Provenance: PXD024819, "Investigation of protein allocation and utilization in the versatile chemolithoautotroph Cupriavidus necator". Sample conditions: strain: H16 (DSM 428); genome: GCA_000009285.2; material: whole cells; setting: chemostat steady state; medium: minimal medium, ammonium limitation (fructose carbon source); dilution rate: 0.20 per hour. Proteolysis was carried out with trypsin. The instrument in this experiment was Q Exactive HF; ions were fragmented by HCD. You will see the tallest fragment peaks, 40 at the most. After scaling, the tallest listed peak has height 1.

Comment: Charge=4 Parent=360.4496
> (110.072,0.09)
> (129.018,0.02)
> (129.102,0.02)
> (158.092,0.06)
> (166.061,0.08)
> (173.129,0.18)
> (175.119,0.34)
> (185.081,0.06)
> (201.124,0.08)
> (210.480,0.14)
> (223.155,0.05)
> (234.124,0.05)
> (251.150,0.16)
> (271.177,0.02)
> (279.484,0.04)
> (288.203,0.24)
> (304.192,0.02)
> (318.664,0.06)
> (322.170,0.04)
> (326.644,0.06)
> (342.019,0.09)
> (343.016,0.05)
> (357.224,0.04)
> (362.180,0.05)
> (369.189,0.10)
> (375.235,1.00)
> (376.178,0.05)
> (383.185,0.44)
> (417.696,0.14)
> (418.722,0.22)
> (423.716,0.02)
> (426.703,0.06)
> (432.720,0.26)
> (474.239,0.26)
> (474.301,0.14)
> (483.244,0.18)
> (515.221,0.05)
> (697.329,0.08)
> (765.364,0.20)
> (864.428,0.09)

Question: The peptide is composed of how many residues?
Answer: A total of 12 residues.

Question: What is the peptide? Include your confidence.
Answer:
#1 LHNRDEVTVSLR (0.99)

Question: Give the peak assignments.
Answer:
m/z 175.119: y1
m/z 288.203: y2
m/z 375.235: y3
m/z 474.301: y4
m/z 251.150: b2
m/z 318.664: b5^2
m/z 765.364: b6
m/z 383.185: b6^2
m/z 864.428: b7
m/z 432.720: b7^2
m/z 483.244: b8^2
m/z 158.092: y1-17
m/z 271.177: y2-17
m/z 357.224: y3-18
m/z 423.716: b7-18^2
m/z 474.239: b8-18^2
m/z 223.155: a2
m/z 173.129: internal VT-28
m/z 201.124: internal VT
m/z 515.221: internal NRDE
m/z 110.072: immonium H